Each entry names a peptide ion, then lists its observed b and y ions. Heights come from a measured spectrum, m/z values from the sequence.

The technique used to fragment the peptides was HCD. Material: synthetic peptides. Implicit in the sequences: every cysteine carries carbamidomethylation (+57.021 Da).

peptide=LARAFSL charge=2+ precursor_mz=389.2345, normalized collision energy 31
(132.1019,909) (y1);
(185.1284,70) (b2);
(219.1339,460) (y2);
(341.2296,350) (b3);
(412.2667,280) (b4);
(559.3351,689) (b5);
(593.3406,310) (y5);
(646.3671,999) (b6);
(664.3777,949) (y6)

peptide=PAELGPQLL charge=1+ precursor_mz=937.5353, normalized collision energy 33
(132.1019,80) (y1);
(169.0972,310) (b2);
(245.1860,30) (y2);
(298.1397,999) (b3);
(373.2445,70) (y3);
(411.2238,420) (b4);
(468.2453,290) (b5);
(470.2973,839) (y4);
(527.3188,280) (y5);
(565.2980,80) (b6);
(640.4028,140) (y6);
(693.3566,400) (b7);
(769.4454,30) (y7);
(806.4407,250) (b8)

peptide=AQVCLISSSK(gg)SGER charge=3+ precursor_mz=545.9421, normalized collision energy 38
(175.1190,160) (y1);
(200.1030,549) (b2);
(299.1714,70) (b3);
(304.1616,20) (y2);
(345.6801,20) (y5++);
(361.1830,130) (y3);
(432.7121,30) (y7++);
(448.2150,430) (y4);
(459.2020,40) (b4);
(476.2281,40) (y8++);
(572.2861,40) (b5);
(690.3529,140) (y5);
(777.3849,220) (y6);
(864.4170,290) (y7);
(951.4490,999) (y8);
(1064.5331,390) (y9);
(1177.6172,170) (y10);
(1337.6478,20) (y11)

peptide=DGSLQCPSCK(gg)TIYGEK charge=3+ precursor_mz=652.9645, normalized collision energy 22
(147.1128,170) (y1);
(173.0557,100) (b2);
(260.0877,390) (b3);
(333.1768,60) (y3);
(373.1718,80) (b4);
(476.7585,60) (y7++);
(496.2402,140) (y4);
(501.2303,120) (b5);
(556.7739,50) (y8++);
(600.2899,100) (y9++);
(648.8163,879) (y10++);
(661.2610,100) (b6);
(728.8316,999) (y11++);
(792.8609,769) (y12++);
(849.4029,649) (y13++);
(892.9189,360) (y14++);
(921.4297,120) (y15++);
(1296.6252,80) (y10)

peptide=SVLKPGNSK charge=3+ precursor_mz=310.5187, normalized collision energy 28
(147.1128,90) (y1);
(187.1077,70) (b2);
(234.1448,50) (y2);
(251.6346,60) (y5++);
(315.6821,60) (y6++);
(348.1878,50) (y3);
(405.2092,90) (y4);
(502.2620,999) (y5);
(630.3569,60) (y6)

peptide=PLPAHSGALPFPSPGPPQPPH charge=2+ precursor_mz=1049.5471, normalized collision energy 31
(156.0768,300) (y1);
(211.1441,100) (b2);
(253.1295,170) (y2);
(308.1969,30) (b3);
(350.1823,999) (y3);
(379.2340,60) (b4);
(478.2408,30) (y4);
(516.2929,130) (b5);
(575.2936,40) (y5);
(603.3250,70) (b6);
(627.8170,10) (y12++);
(660.3464,20) (b7);
(672.3464,230) (y6);
(729.3679,50) (y7);
(731.3835,170) (b8);
(826.4206,370) (y8);
(844.4676,400) (b9);
(860.4337,70) (y17++);
(913.4526,30) (y9);
(941.5203,20) (b10);
(944.4786,220) (y19++);
(1001.0207,10) (y20++);
(1010.5054,260) (y10);
(1088.5887,140) (b11);
(1157.5739,40) (y11);
(1185.6415,10) (b12);
(1254.6266,549) (y12);
(1272.6736,40) (b13);
(1367.7107,70) (y13);
(1369.7263,20) (b14);
(1426.7478,40) (b15);
(1438.7478,20) (y14);
(1495.7692,50) (y15);
(1582.8013,60) (y16);
(1719.8601,10) (y17);
(1748.9119,60) (b18)

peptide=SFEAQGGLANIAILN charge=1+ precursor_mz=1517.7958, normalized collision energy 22
(359.2289,10) (y3);
(563.2460,10) (b5);
(657.3930,80) (y6);
(677.2889,20) (b7);
(728.4301,90) (y7);
(790.3730,130) (b8);
(841.5142,30) (y8);
(861.4101,260) (b9);
(898.5356,40) (y9);
(955.5571,140) (y10);
(975.4531,200) (b10);
(1083.6157,60) (y11);
(1088.5371,999) (b11);
(1154.6528,60) (y12);
(1159.5742,549) (b12);
(1272.6583,969) (b13);
(1283.6954,30) (y13);
(1385.7423,679) (b14)